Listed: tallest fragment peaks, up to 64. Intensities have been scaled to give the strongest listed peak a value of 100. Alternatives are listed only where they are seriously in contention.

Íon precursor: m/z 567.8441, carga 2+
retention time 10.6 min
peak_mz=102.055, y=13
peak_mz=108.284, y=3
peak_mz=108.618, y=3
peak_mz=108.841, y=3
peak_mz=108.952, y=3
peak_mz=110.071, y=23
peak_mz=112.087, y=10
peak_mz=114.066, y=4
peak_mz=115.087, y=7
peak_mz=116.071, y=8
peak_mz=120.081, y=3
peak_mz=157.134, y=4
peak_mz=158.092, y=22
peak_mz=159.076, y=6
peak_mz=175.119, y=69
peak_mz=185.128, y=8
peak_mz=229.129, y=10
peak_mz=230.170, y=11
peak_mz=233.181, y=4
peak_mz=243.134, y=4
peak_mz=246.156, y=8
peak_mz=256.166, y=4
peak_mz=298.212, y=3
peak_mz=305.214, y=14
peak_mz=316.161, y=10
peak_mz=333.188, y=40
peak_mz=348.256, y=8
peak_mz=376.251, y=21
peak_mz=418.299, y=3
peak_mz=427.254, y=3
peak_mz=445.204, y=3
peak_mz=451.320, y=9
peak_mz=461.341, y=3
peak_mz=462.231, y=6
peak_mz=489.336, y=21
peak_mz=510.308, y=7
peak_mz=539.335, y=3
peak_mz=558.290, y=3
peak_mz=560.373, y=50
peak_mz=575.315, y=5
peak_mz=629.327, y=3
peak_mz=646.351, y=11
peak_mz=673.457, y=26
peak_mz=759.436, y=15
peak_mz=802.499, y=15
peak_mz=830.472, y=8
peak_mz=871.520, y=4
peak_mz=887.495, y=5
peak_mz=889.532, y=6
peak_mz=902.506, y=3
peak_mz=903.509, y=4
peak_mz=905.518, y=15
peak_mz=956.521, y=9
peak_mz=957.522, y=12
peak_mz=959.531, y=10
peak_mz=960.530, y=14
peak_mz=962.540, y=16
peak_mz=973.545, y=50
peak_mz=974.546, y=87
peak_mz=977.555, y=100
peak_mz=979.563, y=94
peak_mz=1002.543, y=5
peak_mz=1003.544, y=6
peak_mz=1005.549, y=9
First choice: [TMTpro]-ALALESAR 0.99
Modified residues: a TMTpro tag on the N-terminus | Calculated monoisotopic mass: 1133.6729 Da | Intensity explained: 42% | Backbone bonds with an ion: 7 of 7 | Cleavage: one end was not made by the enzyme | Order not shown by the fragments: none
Peak identities: 175.119 -> y1, 246.156 -> y2, 333.188 -> y3, 462.231 -> y4, 575.315 -> y5, 646.351 -> y6, 759.436 -> y7, 376.251 -> b1, 489.336 -> b2, 560.373 -> b3, 673.457 -> b4, 802.499 -> b5, 889.532 -> b6, 158.092 -> y1-NH3, 229.129 -> y2-NH3, 316.161 -> y3-NH3, 445.204 -> y4-NH3, 558.290 -> y5-NH3, 629.327 -> y6-NH3, 871.520 -> b6-H2O, 348.256 -> a1, 461.341 -> a2, 298.212 -> int(LAL), 427.254 -> int(LALE), 102.055 -> Imm-E, 112.087 -> Imm-R-NH3, 305.214 -> tag ion

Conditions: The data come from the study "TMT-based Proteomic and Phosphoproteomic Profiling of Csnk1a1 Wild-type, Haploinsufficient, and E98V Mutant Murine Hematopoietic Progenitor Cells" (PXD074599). Organism: Mus musculus. The digesting enzyme was trypsin. Fragment spectra were generated by HCD and measured on Orbitrap Exploris 480.